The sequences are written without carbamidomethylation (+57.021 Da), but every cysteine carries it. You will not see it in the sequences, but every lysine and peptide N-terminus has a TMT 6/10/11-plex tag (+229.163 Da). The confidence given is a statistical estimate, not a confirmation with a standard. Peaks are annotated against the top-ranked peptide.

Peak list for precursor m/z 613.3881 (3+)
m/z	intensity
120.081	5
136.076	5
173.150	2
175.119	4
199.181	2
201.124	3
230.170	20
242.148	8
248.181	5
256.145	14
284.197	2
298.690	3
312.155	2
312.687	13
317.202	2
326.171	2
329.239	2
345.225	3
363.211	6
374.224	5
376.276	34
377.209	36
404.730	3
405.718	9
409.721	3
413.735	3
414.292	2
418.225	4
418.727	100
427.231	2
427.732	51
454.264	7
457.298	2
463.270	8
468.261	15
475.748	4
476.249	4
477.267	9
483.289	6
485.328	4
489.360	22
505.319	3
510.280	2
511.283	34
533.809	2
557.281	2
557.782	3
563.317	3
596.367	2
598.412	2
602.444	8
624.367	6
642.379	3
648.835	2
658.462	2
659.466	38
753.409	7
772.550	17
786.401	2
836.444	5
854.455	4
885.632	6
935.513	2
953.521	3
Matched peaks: y1 +K (376.276) | y2 +L (489.360) | y3 +L (602.444) | y4 +G (659.466) | y5 +L (772.550) | y6 +I (885.632) | b1 +S (317.202) | b2 +G (374.224) | b3 +H (511.283) | b3^2 (256.145) | b4 +L (624.367) | b4^2 (312.687) | b5 +E (753.409) | b5^2 (377.209) | b6 +T (854.455) | b6^2 (427.732) | b7 +V (953.521) | b7^2 (477.267) | b8^2 +I (533.809) | b6-H2O (836.444) | b6-H2O^2 (418.727) | b7-H2O (935.513) | b7-H2O^2 (468.261) | a3 (483.289) | internal TV (201.124) | internal ILG (284.197) | tag ion (230.170)
Possible sequences:
1) SGHLETVILGLLK 99%
Elemental formula: C79[13C]8H150N18[15N]2O22; Monoisotopic mass: 1837.1443 Da; Precursor error: -1.0 ppm; Matched intensity: 78%; Specificity: one end was not made by the enzyme; Residues whose order the peaks leave open: none

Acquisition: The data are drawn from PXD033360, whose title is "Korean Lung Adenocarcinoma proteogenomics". The origin of the sample is Homo sapiens. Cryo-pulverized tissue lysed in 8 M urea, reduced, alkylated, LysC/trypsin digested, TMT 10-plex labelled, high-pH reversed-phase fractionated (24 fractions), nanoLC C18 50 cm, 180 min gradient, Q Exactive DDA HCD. Sample conditions: material: lung tissue; clinical group: never-smoker lung adenocarcinoma without EGFR or ALK alteration; extract: tryptic peptides, high-pH reversed-phase fraction, global proteome; fraction: 10. Protein digestion was performed with trypsin. The mass spectrometer used was Q Exactive, with HCD as the fragmentation method.